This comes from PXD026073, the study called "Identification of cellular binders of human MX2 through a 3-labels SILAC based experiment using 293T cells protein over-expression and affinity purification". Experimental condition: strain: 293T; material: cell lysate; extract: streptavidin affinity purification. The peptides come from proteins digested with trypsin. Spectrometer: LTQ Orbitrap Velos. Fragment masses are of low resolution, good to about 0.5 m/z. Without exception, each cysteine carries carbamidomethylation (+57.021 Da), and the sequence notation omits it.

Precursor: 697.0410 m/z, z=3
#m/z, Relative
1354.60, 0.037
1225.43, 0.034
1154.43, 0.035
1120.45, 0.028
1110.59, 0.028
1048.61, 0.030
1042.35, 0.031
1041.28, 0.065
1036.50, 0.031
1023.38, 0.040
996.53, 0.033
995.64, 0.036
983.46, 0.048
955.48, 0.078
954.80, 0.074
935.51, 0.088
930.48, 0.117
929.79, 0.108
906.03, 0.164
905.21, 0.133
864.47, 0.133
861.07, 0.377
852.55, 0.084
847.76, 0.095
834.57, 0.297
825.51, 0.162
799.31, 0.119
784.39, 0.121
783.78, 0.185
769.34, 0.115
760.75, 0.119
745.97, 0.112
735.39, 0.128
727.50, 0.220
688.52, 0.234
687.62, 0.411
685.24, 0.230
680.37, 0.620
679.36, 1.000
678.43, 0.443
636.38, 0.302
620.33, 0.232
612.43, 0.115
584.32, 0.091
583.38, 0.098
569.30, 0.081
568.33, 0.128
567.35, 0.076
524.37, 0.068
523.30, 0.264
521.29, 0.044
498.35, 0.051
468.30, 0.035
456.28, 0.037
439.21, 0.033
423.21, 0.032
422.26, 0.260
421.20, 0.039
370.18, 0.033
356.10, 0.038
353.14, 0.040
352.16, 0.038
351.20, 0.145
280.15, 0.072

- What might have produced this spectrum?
  ETPEEVAADVLAEVITAAVR[Label:13C(6)]
Match probability: 99%
Alternatives: nothing close

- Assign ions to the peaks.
  m/z 280.15: y2
m/z 351.20: y3
m/z 422.26: y4
m/z 523.30: y5
m/z 636.38: y6
m/z 735.39: y7
m/z 864.47: y8
m/z 935.51: y9
m/z 468.30: y9(2+)
m/z 1048.61: y10
m/z 930.48: y18(2+)
m/z 685.24: b6
m/z 521.29: b10(2+)
m/z 1154.43: b11
m/z 1225.43: b12
m/z 1354.60: b13
m/z 727.50: b14(2+)
m/z 783.78: b15(2+)
m/z 834.57: b16(2+)
m/z 439.21: b4-H2O
m/z 1023.38: b10-H2O
m/z 825.51: b16-H2O(2+)
m/z 861.07: b17-H2O(2+)
m/z 799.31: a8
m/z 352.16: y3 iso1
m/z 423.21: y4 iso1
m/z 524.37: y5 iso1

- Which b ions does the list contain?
  b6, b10, b11, b12, b13, b14, b15 and b16.

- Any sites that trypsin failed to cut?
  No.

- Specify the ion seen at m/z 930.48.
  The ion y18(2+) gives the peak at m/z 930.48; it corresponds to the last 18 residues (PEEVAADVLAEVITAAVR), charge 2+.

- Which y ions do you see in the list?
  y2, y3, y4, y5, y6, y7, y8, y9, y10 and y18.